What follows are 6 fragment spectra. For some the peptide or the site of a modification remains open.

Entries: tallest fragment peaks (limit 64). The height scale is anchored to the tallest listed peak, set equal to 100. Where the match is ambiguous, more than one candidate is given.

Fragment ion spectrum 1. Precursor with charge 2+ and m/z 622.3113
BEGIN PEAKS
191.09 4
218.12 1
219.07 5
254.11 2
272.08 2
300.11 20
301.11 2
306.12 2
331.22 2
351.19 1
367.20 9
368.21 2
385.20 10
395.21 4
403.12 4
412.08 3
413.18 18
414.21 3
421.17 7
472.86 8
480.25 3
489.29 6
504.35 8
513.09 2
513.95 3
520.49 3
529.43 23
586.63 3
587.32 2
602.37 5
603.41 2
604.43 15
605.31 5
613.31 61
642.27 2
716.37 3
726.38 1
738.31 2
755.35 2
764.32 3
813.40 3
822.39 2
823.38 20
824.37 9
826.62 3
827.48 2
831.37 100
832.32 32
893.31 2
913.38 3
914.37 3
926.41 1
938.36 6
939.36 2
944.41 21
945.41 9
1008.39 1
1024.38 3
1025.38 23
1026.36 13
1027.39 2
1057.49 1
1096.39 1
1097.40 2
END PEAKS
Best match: AFSDPFVEAEK(+4)
Conf.: 99%
Marked peaks:
- y3, 351.19
- y4, 480.25
- y7, 823.38
- y8, 938.36
- y9, 1025.38
- b2, 219.07
- b3, 306.12
- b4, 421.17
- b7, 764.32
- b8, 893.31
- y9-H2O^2, 504.35
- b4-H2O, 403.12
- a2, 191.09
- prec-H2O^2, 613.31
- y7 13C, 824.37
- y8 13C, 939.36
- y9 13C, 1026.36

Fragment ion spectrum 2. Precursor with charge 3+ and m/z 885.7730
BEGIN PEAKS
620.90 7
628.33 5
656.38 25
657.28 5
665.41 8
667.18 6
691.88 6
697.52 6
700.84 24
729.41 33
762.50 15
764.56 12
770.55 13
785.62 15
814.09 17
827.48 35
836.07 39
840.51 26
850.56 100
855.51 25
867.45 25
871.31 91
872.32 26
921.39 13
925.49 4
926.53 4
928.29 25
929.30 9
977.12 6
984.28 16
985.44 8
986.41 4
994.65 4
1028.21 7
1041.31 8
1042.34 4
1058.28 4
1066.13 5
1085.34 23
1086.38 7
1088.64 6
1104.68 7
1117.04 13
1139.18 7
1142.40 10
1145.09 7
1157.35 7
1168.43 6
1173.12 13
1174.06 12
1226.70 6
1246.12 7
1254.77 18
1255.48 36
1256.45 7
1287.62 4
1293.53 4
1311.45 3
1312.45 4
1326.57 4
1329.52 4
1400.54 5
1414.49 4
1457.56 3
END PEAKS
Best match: no peptide assigned

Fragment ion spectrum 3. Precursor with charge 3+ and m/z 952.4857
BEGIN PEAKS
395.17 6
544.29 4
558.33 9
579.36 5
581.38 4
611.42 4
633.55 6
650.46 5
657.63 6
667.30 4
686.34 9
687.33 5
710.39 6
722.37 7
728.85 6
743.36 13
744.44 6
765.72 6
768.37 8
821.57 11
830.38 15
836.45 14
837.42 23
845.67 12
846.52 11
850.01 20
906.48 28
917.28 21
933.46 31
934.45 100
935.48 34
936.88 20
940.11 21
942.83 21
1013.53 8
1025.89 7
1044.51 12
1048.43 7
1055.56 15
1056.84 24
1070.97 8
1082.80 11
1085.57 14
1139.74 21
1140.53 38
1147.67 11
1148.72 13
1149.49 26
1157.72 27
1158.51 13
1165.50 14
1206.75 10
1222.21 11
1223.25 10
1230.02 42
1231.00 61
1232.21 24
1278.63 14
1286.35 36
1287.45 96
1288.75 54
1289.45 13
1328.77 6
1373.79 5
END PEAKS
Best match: AQEIAMQNR(+10)LPC(cam)IYLVDSGGAYLPR(+10)
Conf.: 90%
Marked peaks:
- y3, 395.17
- y4, 558.33
- y6, 686.34
- y7, 743.36
- y8, 830.38
- y10, 1044.51
- y11, 1157.72
- y11^2, 579.36
- y17^3, 657.63
- y23^2, 1328.77
- b10, 1165.50
- b13^2, 768.37
- b14^2, 850.01
- b15^2, 906.48
- b17^2, 1013.53
- b18^2, 1056.84
- b19^2, 1085.57
- b21^2, 1149.49
- b22^2, 1231.00
- b23^2, 1287.45
- y5-H2O, 611.42
- b10-H2O, 1147.67
- b22-H2O^2, 1222.21
- b23-H2O^2, 1278.63
- b21-H2O^2 or y11-NH3, 1140.53
- y7 13C, 744.44

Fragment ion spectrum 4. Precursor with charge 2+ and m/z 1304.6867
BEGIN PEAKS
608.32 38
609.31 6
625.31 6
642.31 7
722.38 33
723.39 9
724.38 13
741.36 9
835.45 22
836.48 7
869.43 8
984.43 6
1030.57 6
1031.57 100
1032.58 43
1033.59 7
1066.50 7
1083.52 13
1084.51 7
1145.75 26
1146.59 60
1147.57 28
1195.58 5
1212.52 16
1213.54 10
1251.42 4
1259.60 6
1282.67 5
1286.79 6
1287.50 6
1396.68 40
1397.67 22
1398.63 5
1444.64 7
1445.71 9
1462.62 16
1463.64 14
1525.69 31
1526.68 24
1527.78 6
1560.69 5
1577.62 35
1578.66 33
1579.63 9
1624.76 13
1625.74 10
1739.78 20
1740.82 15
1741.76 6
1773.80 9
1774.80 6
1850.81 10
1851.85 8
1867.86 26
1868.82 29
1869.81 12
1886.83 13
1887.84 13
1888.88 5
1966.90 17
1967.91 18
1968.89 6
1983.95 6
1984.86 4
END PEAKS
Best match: FGNPLLVQDVESYDPVLNPVLNR(+10)
Conf.: 99%
Marked peaks:
- y5, 608.32
- y6, 722.38
- y7, 835.45
- y9, 1031.57
- y10, 1146.59
- y12, 1396.68
- y13, 1525.69
- y14, 1624.76
- y15, 1739.78
- y16, 1867.86
- y17, 1966.90
- y20^2, 1145.75
- b6, 642.31
- b7, 741.36
- b8, 869.43
- b9, 984.43
- b10, 1083.52
- b11, 1212.52
- b13, 1462.62
- b14, 1577.62
- b16, 1773.80
- b17, 1886.83
- y16-NH3, 1850.81
- b6-NH3, 625.31
- b7-NH3, 724.38
- b10-NH3, 1066.50
- b11-NH3, 1195.58
- b12-NH3, 1282.67
- b13-H2O, 1444.64
- b14-NH3, 1560.69
- b18-NH3, 1983.95
- y5 13C, 609.31
- y7 13C, 836.48
- y9 13C, 1032.58
- b10 13C, 1084.51
- y10 13C, 1147.57
- b11 13C, 1213.54
- y12 13C, 1397.67
- b13 13C, 1463.64
- y13 13C, 1526.68
- b14 13C, 1578.66
- y14 13C, 1625.74
- y15 13C, 1740.82
- b16 13C, 1774.80
- y16-NH3 13C, 1851.85
- b17 13C, 1887.84
- y17 13C, 1967.91
- b18-NH3 13C, 1984.86

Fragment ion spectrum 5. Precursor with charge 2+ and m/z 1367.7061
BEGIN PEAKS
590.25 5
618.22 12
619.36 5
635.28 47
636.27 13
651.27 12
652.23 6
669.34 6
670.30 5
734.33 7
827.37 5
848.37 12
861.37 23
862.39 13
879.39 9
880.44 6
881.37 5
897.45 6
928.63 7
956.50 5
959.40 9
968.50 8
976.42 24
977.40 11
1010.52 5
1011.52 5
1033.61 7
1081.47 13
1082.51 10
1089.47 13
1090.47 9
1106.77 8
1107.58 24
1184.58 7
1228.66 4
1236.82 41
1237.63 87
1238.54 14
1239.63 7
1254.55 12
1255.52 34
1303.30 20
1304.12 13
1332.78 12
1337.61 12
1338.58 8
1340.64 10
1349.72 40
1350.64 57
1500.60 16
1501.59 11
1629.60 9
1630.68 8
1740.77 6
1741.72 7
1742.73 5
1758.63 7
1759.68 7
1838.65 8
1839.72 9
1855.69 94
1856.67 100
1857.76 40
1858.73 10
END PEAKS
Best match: EK(+4)PYFPIPEEYTFIQNVPLEDR(+6)
Conf.: 99%
Marked peaks:
- y5, 635.28
- y6, 734.33
- y7, 848.37
- y9, 1089.47
- y11, 1337.61
- y12, 1500.60
- y13, 1629.60
- y15, 1855.69
- y15^2, 928.63
- y17^2, 1033.61
- y21^2, 1303.30
- b7, 879.39
- y5-NH3, 618.22
- b5-H2O, 651.27
- b7-H2O, 861.37
- b8-NH3 or y8-NH3, 959.40
- y8 or b8, 976.42
- y20^2 or y10, 1236.82
- y5-NH3 13C, 619.36
- y5 13C, 636.27
- b7 13C, 880.44
- y9 13C, 1090.47
- y11 13C, 1338.58
- y12 13C, 1501.59
- y13 13C, 1630.68
- y15 13C, 1856.67

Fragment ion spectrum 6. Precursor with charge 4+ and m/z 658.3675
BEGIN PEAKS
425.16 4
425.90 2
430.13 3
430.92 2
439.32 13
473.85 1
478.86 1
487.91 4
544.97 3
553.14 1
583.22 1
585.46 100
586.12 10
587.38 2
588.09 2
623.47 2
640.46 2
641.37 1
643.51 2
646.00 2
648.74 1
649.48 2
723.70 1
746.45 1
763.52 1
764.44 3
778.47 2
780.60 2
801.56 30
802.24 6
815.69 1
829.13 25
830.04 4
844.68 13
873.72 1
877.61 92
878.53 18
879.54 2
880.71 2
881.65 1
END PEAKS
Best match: VEGR(+10)PGASLPPLDLQALEK(+8)ELVDR(+10)
Conf.: 90%
Marked peaks:
- y14^2, 829.13
- y15^3, 585.46
- y22^3, 801.56
- y23^3, 844.68
- b8, 764.44
- b9^2, 439.32
- b10^2, 487.91
- y15^2 or b9, 877.61

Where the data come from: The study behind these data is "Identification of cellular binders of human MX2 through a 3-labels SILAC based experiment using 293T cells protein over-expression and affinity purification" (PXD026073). Taxon: Homo sapiens. The digesting enzyme was trypsin. Instrument: LTQ Orbitrap Velos. Fragments were measured at unit resolution, so match them within 0.5 m/z.